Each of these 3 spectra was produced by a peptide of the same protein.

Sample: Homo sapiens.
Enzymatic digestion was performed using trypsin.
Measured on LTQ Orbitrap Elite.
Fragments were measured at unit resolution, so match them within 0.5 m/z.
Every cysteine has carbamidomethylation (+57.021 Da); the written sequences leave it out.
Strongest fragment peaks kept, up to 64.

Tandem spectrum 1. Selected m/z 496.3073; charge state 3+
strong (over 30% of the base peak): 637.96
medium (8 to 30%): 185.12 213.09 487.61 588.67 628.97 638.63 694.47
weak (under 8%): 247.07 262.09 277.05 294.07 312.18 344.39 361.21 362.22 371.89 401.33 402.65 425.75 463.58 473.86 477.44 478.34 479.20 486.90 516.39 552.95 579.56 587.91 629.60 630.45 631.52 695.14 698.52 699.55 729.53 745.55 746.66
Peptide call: VLVADK(+4)DLLDLHK(+4)
Confidence: near certain
What each peak is:
- 516.39: y4+
- 371.89: y6++
- 552.95: y9++
- 588.67: y10++
- 637.96: y11++
- 694.47: y12++
- 213.09: b2+
- 630.45: b6+
- 628.97: y11-H2O++
- 477.44: b9-H2O++
- 185.12: a2+
- 631.52: b6+ isotope

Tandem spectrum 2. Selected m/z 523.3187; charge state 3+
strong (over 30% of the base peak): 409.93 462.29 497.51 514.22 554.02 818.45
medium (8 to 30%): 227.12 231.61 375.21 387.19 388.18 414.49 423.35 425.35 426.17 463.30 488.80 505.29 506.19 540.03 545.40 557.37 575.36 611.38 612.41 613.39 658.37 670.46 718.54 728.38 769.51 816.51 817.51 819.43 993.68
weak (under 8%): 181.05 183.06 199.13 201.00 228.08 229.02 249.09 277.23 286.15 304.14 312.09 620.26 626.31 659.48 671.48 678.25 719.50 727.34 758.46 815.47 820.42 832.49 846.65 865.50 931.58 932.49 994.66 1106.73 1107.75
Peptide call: LLHQLIFQIPPSR(+6)
Confidence: near certain
What each peak is:
- 181.05: y1+
- 462.29: y4+
- 231.61: y4++
- 575.36: y5+
- 728.38: y12++
- 227.12: b2+
- 718.54: b6+
- 865.50: b7+
- 993.68: b8+
- 497.51: b8++
- 1106.73: b9+
- 554.02: b9++
- 557.37: y5-H2O+
- 832.49: y7-H2O+
- 199.13: a2+
- 463.30: y4+ isotope
- 719.50: b6+ isotope
- 994.66: b8+ isotope
- 1107.75: b9+ isotope

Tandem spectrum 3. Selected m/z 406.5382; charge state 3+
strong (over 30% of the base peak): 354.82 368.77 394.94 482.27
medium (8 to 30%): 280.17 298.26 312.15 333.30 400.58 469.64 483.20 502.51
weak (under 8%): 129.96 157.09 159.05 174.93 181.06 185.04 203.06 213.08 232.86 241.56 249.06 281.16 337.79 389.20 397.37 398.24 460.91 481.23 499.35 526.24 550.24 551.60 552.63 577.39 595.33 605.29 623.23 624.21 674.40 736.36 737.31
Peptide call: SDHWPLSDVR(+6)
Confidence: near certain
What each peak is:
- 280.17: y2+
- 482.27: y4+
- 595.33: y5+
- 298.26: y5++
- 203.06: b2+
- 526.24: b4+
- 623.23: b5+
- 736.36: b6+
- 368.77: b6++
- 469.64: b8++
- 499.35: y8-H2O++
- 333.30: y8-H2O+++
- 185.04: b2-H2O+
- 312.15: a3+ or b5++
- 400.58: p-H2O+++
- 159.05: immonium W
- 483.20: y4+ isotope
- 624.21: b5+ isotope
- 737.31: b6+ isotope

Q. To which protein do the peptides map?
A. Acidic fibroblast growth factor intracellular-binding protein (FIBP, O43427).

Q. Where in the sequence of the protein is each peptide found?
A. LLHQLIFQIPPSR (76-88), VLVADKDLLDLHK (246-258), SDHWPLSDVR (316-325).

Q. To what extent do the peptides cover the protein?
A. covered=36; length=364 residues; coverage=10%